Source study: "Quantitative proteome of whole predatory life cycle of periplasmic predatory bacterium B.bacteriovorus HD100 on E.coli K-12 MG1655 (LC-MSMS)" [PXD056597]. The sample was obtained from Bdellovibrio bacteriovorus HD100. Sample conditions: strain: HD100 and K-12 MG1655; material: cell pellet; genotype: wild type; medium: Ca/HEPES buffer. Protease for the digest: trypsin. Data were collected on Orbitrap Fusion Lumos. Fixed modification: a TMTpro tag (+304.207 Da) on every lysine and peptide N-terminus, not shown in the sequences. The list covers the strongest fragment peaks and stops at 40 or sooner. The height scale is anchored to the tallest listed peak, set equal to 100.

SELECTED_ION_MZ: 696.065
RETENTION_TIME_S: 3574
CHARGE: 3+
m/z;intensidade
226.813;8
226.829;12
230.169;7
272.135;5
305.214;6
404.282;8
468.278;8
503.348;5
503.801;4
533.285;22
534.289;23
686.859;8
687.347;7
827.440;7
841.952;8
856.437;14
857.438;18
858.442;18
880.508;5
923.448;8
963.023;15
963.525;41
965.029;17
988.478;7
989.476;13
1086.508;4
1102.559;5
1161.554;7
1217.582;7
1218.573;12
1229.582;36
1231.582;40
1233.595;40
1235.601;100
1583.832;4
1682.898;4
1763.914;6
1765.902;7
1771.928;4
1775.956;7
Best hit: VVTFEAEGEVNRK [0.90]
Modified residues: only the fixed ones | Molecular formula: C80[13C]14H154N20[15N]4O28 | Theoretical neutral mass: 2085.1715 Da | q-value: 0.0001 | Protein: Putative exported protein (Bd3088, Q6MIR2) | Position in protein: 149-161
Annotation: tag ion = 305.214, b1 = 404.282, b2 = 503.348, y6^2 = 503.801, y12^2 = 841.952, b5 = 880.508, y11 = 1583.832, y12 = 1682.898